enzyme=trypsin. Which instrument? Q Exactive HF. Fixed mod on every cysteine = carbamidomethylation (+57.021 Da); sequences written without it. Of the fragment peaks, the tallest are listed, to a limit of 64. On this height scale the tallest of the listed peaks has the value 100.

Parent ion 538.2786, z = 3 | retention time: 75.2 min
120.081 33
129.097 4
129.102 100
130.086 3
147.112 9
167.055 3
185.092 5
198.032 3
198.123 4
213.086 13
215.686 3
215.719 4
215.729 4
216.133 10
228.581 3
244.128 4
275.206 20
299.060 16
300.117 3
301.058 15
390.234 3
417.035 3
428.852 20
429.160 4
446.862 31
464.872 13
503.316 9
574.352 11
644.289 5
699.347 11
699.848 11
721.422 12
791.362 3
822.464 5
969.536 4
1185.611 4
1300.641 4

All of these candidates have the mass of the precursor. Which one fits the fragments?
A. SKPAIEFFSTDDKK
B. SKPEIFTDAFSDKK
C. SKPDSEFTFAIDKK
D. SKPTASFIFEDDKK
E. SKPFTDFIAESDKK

C

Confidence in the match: near certain, 99%
Explained peaks:
120.08,imm. F
129.10,y1-H2O
130.09,y1-NH3
147.11,y1
198.12,b2-H2O
216.13,b2
275.21,y2
300.12,int(PDS)
390.23,y3
429.16,int(PDSE)
503.32,y4
574.35,y5
644.29,b6
699.35,y12++
699.85,y12++ isotope
721.42,y6
791.36,b7
822.46,y7
969.54,y8
1185.61,y10
1300.64,y11